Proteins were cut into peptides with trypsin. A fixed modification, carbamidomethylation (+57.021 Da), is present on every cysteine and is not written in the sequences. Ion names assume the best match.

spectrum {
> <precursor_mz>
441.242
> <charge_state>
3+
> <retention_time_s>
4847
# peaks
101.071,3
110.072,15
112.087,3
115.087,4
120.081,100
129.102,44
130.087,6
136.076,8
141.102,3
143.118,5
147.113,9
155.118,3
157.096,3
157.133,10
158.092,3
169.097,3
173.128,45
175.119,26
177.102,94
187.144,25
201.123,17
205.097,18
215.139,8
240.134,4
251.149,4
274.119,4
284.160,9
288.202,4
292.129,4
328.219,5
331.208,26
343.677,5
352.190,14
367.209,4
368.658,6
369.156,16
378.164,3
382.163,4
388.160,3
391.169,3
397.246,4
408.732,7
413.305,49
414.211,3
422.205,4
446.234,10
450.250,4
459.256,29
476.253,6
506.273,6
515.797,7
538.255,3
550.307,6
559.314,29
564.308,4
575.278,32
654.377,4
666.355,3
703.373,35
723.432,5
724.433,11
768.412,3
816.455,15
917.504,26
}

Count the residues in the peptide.
Residues: 12.

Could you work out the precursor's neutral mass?
From (m/z − 1.00728) × 3 we get 1320.704 Da.

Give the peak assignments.
y1+ at 175.12 | y3+ at 331.21 | y4+ at 446.23 | y5+ at 575.28 | y6+ at 703.37 | y6++ at 352.19 | y7+ at 816.46 | y7++ at 408.73 | y8+ at 917.50 | y8++ at 459.26 | y9++ at 515.80 | y10++ at 559.31 | b2+ at 205.10 | b3+ at 292.13 | y1-NH3+ at 158.09 | y6-NH3++ at 343.68 | y8-H2O++ at 450.25 | y10-H2O++ at 550.31 | b3-H2O+ at 274.12 | a2+ at 177.10 | internal-GV-CO at 129.10 | internal-GV at 157.10 | internal-SI-CO at 173.13 | internal-IT-CO at 187.14 | internal-SI at 201.12 | internal-IT at 215.14 | immonium R-NH3 at 112.09 | immonium F at 120.08

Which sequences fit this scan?
GFSITLKEDGVR
Certainty: 99%

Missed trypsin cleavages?
Missed after K7; count 1.